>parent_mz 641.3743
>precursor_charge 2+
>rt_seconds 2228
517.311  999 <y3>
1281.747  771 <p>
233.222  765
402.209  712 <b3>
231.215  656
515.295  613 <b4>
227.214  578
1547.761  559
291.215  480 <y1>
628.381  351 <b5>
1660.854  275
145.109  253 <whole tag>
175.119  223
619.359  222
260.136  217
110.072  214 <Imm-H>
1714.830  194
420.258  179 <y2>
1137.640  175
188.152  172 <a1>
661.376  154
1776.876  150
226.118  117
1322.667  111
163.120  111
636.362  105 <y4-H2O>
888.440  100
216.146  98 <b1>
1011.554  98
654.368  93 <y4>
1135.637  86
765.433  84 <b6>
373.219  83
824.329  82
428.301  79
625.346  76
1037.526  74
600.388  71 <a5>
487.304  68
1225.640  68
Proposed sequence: [+144.1021]-AADLLHPEK[+144.1021]
Estimated confidence: 99%
Modified residues: an iTRAQ 4-plex tag on the N-terminus and an iTRAQ 4-plex tag on K9
Formula: C52[13C]6H96N14[15N]2O16
Theoretical neutral mass: 1280.7332 Da
Precursor error: +0.6 ppm
Share of listed intensity explained: 49%
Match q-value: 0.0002
From protein: Adenylosuccinate synthetase (purA, Q5F9J5)
Location: 150-158
Organism: Neisseria gonorrhoeae
Neutral mass: 1280.734 Da
Residues whose order the peaks leave open: A2-D3

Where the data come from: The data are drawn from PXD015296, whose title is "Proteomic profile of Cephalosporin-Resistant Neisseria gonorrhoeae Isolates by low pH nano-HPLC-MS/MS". Species: Neisseria gonorrhoeae. Recorded for this sample: material: cells; medium: GC agar; time: 20 h growth; extract: whole-cell lysate, tryptic peptides; itraq channels: reference strain ATCC 49226 (114) and three cephalosporin-resistant clinical isolates (115, 116, 117). Proteolysis: trypsin. Data acquired on Q Exactive.